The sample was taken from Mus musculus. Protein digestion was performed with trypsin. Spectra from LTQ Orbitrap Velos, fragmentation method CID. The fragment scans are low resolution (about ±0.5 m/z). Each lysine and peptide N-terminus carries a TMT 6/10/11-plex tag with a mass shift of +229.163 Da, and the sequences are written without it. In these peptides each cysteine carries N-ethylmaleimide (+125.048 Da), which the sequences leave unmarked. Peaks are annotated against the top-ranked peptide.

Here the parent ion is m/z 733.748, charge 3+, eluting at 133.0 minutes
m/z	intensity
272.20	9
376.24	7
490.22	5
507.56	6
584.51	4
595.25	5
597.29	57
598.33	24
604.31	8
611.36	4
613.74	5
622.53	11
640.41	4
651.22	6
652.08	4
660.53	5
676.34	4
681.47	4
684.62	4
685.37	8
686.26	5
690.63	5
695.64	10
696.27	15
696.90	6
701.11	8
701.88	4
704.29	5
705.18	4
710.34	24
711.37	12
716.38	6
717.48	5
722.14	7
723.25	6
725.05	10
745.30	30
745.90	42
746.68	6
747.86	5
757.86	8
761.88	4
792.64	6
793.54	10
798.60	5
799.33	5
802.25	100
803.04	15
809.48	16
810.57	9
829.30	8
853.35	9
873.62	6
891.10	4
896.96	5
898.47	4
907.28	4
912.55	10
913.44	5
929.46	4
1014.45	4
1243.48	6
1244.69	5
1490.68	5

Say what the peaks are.
272.20	y2 +PR
597.29	y5 +PLD
710.34	y6 +I
809.48	y7 +V
757.86	y13^2+
584.51	b3 +ILQ
685.37	b4 +T
912.55	b6 +NI
622.53	b9^2+ +TDD
696.27	b10^2+ +F
745.90	b11^2+ +V
802.25	b12^2+ +I
598.33	y5 iso1
711.37	y6 iso1
810.57	y7 iso1
913.44	b6 iso1

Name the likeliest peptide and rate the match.
#1 ILQTNITDDFVIPLDPR: 0.99

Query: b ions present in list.
b3, b4, b6, b9, b10, b11 and b12.

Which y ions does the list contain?
y2, y5, y6, y7 and y13.